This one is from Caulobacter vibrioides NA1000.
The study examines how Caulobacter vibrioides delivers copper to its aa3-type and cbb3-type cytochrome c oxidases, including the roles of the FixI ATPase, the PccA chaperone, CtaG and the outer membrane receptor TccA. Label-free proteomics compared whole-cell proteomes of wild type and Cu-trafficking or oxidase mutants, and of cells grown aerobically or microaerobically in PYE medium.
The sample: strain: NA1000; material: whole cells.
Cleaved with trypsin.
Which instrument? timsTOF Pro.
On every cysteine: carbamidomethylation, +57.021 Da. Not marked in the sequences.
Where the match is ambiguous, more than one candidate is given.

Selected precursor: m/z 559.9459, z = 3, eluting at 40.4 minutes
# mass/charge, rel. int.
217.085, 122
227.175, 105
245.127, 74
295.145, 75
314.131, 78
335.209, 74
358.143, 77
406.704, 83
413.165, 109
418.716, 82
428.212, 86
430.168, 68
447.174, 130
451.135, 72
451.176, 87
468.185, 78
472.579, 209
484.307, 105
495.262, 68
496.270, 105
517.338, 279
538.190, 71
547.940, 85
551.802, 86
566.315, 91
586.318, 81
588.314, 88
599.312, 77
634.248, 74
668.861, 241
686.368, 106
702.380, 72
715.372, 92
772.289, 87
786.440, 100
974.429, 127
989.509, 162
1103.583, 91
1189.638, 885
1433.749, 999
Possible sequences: {"DEPFSLDDLEKIEK": 0.90}
Mods: none | Elemental formula: C74H116N16O28 | Theoretical neutral mass: 1676.8145 Da | Backbone bonds with an ion: 6 of 13 | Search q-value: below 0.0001 | Neutral mass: 1676.816 Da
Fragment matches:
217.085: a2
245.127: PF internal
314.131: a3
495.262: y8^2
517.338: y4
551.802: y9^2
586.318: y10-H2O^2
668.861: y11^2
989.509: y8
1189.638: y10
1433.749: y12